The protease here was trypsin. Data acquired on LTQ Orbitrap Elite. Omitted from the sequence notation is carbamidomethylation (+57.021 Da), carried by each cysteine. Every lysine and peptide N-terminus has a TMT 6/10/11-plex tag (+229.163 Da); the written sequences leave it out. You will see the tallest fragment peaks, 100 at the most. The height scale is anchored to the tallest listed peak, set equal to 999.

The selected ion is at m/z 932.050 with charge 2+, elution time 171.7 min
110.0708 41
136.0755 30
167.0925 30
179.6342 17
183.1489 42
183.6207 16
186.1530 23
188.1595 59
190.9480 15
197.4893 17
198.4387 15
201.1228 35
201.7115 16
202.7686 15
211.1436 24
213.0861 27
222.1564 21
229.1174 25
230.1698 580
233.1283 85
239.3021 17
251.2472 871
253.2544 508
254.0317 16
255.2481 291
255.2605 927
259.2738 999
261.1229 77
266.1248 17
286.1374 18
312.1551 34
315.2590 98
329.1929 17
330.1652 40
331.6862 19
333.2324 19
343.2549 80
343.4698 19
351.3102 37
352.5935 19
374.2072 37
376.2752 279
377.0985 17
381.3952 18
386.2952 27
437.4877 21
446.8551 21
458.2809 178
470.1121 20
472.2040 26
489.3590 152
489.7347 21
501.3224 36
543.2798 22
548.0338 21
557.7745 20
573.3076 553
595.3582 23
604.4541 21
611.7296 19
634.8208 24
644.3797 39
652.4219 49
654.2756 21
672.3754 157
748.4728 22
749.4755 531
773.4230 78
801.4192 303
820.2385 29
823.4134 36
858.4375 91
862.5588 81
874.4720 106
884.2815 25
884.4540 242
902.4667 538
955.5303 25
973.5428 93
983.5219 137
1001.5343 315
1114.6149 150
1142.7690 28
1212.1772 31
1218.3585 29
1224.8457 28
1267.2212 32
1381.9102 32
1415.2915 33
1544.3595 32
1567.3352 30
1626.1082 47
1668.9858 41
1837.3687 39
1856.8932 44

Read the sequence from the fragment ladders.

The precursor at m/z 932.050 with charge 2+ has a neutral mass of 1862.085 Da.

The y ions, taken from the C-terminus, build up from water plus a proton (19.018):
y1 376.2752: +357.2574 = K(+229.16)
y2 489.3590: +113.0838 = L/I
y3 652.4219: +163.0629 = Y
y4 749.4755: +97.0536 = P
y5 862.5588: +113.0833 = L/I
Last y -> MH+ (whole peptide): 1000.53 = an unassigned stretch

b ladder from the N-terminus, baseline proton = 1.007:
b1 343.2549: +342.2476 = L/I with the terminal +229.16
b2 458.2809: +115.0260 = D
b3 573.3076: +115.0267 = D
b4 672.3754: +99.0678 = V
b5 801.4192: +129.0438 = E
b6 902.4667: +101.0475 = T
b7 1001.5343: +99.0676 = V
b8 1114.6149: +113.0806 = L/I

The peptide matched here is LDDVETVLPYIK; its mass is calculated as 1862.081 Da. Telling L from I takes more than these masses.

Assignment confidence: high
Annotation: imm. Y 136.0755, cleaved tag 230.1698, int. VET-H2O 312.1551, a1 315.2590, int. VET 330.1652, b1 343.2549, int. LPY 374.2072, y1 376.2752, b2 458.2809, y2 489.3590, b3 573.3076, a4 644.3797, y3 652.4219, b4 672.3754, y4 749.4755, a5 773.4230, b5 801.4192, y5 862.5588, a6 874.4720, b6-H2O 884.4540, b6 902.4667, a7 973.5428, b7-H2O 983.5219, b7 1001.5343, b8 1114.6149